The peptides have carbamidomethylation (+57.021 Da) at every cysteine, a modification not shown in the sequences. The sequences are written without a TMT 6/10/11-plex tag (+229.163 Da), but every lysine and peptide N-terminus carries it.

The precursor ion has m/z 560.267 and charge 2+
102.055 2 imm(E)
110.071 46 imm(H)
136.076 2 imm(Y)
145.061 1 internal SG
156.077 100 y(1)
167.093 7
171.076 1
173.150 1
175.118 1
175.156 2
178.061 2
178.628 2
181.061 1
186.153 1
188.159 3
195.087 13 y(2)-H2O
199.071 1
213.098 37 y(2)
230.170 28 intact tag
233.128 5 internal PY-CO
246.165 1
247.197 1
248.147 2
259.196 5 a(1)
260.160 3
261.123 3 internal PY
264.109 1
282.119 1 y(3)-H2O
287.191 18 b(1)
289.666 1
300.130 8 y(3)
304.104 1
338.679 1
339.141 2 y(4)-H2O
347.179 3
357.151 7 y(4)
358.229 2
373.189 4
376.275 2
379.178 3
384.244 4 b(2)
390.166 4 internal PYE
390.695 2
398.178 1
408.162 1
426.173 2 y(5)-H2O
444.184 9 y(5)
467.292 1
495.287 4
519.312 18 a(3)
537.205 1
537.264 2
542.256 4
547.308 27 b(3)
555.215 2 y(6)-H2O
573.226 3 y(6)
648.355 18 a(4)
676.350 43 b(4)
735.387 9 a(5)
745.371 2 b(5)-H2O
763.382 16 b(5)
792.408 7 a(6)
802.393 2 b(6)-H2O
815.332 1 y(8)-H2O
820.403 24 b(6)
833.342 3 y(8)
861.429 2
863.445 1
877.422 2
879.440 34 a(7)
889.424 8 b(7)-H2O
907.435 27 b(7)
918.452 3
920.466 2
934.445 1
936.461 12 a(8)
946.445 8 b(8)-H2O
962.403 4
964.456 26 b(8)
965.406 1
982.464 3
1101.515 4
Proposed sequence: GPYESGSGH
Certainty: almost certain, 99%
Lower-ranked matches: none
Modifications: only the fixed ones; Formula: C45[13C]4H71N12[15N]O17; Calculated mass: 1118.5195 Da; Share of listed intensity explained: 87%; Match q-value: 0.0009; Protein: Hornerin (HRNR, Q86YZ3); Species: Homo sapiens

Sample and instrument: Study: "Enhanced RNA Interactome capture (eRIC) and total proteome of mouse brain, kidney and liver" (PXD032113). The sample analysed here came from Mus musculus. Sample conditions: strain: C57BL/6J; genotype: wild type. Proteins were digested with trypsin. The mass spectrometer used for acquisition was Orbitrap Fusion Lumos.